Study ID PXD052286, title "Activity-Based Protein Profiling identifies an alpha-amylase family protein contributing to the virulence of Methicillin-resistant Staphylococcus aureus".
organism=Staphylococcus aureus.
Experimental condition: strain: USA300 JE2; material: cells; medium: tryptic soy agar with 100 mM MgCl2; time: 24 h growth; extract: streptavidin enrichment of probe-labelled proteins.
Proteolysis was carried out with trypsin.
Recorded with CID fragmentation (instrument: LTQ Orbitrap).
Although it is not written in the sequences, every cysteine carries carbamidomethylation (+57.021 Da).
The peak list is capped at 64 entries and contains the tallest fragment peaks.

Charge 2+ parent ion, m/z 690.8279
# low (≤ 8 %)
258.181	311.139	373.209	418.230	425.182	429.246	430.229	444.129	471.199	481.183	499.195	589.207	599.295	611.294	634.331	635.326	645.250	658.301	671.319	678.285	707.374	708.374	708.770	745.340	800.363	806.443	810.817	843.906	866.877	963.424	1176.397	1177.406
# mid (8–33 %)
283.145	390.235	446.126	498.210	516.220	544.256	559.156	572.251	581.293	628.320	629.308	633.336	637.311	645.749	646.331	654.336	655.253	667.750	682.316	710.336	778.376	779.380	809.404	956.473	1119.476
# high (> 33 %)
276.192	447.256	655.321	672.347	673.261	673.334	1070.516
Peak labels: 418.230 y4, 581.293 y5, 710.336 y6, 809.404 y7, 956.473 y8, 1070.516 y9, 311.139 b2, 425.182 b3, 572.251 b4, 671.319 b5, 800.363 b6, 963.424 b7, 283.145 a2, 544.256 a4, 682.316 p-NH3^2
Best hit: FYNFVEYGVDK
Assignment confidence: 99%
Alternative assignments: nothing close
Modified residues: none
Error: +1.1 ppm
Cleavages seen: 6 of 10
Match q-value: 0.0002
Protein match: Serine hydroxymethyltransferase (glyA, P66803)
Precursor neutral mass: 1379.641 Da
Residues whose order the peaks leave open: F1-Y2, G8-K11